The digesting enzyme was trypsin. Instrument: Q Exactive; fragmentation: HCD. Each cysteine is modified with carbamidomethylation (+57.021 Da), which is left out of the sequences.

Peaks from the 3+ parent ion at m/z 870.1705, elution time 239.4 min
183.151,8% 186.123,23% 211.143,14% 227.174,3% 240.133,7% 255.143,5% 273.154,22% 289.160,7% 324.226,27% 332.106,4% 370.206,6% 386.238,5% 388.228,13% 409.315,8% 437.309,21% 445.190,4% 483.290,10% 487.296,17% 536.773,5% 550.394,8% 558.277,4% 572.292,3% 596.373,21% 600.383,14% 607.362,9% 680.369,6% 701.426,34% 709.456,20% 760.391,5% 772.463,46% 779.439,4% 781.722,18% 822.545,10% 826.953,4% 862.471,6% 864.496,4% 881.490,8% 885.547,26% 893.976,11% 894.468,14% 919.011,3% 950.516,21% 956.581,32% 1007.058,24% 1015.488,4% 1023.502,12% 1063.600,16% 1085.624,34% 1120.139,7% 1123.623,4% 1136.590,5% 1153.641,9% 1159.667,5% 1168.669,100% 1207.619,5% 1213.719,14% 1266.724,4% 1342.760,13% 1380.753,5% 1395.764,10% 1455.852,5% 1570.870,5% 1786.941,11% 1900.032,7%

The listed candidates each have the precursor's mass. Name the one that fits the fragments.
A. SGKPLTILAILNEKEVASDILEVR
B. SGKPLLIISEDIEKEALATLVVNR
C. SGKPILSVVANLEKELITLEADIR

Result: B, SGKPLLIISEDIEKEALATLVVNR. Per candidate, the matched b and y ions number 7 for A, 34 for B and 9 for C.

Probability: 0.99
Assigned peaks:
y21++	1168.669
y7	772.463
y6	701.426
y10	1085.624
y9	956.581
internal-PLL	324.226
y8	885.547
y18++	1007.058
internal-GK	186.123
b3	273.154
b6	596.373
y17++	950.516
internal-PLLI	437.309
b7	709.456
y4	487.296
y19++	1063.600
y11	1213.719
y5	600.383
internal-PL	211.143
y3	388.228
y12	1342.760
y16++	893.976
y16	1786.941
b8	822.545
b5	483.290
b13	1395.764
y11++	607.362
b11	1153.641
internal-PLLII	550.394
y2	289.160
y20++	1120.139
y17	1900.032
b16++	862.471
b4	370.206
b3-H2O	255.143
y21-H2O++	1159.667
y13	1455.852
y14	1570.870
b12	1266.724
b15++	826.953
precursor-NH3+++	864.496
internal-ISED	445.190
internal-SED	332.106
b17++	919.011
internal-LL	227.174